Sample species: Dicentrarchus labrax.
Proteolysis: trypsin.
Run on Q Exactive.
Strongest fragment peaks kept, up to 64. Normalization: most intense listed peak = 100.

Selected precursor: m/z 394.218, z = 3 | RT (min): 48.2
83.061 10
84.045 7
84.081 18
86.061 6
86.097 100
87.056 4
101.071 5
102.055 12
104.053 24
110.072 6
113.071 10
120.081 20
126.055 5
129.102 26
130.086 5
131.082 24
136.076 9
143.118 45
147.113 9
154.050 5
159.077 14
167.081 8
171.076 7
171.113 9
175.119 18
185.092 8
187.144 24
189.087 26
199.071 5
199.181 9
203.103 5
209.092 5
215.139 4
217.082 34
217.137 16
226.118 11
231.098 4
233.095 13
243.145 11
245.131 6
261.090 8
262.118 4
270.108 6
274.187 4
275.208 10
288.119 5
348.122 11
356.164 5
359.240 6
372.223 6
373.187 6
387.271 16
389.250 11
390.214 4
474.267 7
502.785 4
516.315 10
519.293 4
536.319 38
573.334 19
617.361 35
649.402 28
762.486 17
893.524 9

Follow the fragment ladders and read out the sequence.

The precursor at m/z 394.218, charge 3+, has a neutral mass of 1179.632 Da.

The y series goes from the C-terminus, and its starting value is water plus a proton (19.018):
y1 147.113: +128.095 = K
y2 275.208: +128.095 = K
y3 389.250: +114.042 = N
y4 536.319: +147.069 = F
y5 649.402: +113.083 = L/I
y6 762.486: +113.084 = L/I
y7 893.524: +131.038 = M
From: last y ion; to: whole peptide (MH+); difference: 287.12 = maybe T + W; order not shown

b series from the N-terminal end, starting value H+ (1.007):
b2 159.077: +158.070 = maybe A + S, or G + T; order not shown
b3 288.119: +129.042 = E

Putting the steps together: <158.070>EMLLFNKK. This is not a full sequence. Leu and Ile weigh the same, so both are written L.

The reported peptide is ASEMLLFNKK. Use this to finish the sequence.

158.070 Da is AS, whose residues add up to 158.069.
Its calculated mass is 1179.632 Da, and the precursor gives 1179.632.

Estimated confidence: 99%
What each peak is: imm L/I = 86.097, y4 = 536.319, y5 = 649.402, y1-H2O = 129.102, a2 = 131.082, imm M = 104.053, imm F = 120.081, imm K-NH3 = 84.081, y6 = 762.486, b2 = 159.077, imm E = 102.055, y3 = 389.250, internal SEM = 348.122, y2 = 275.208, y7 = 893.524, y1 = 147.113, imm E-H2O = 84.045, y3-NH3 = 372.223, b3-H2O = 270.108, b3 = 288.119, y1-NH3 = 130.086, y4-NH3 = 519.293, imm N = 87.056, internal FNK = 390.214, y8-H2O(2+) = 502.785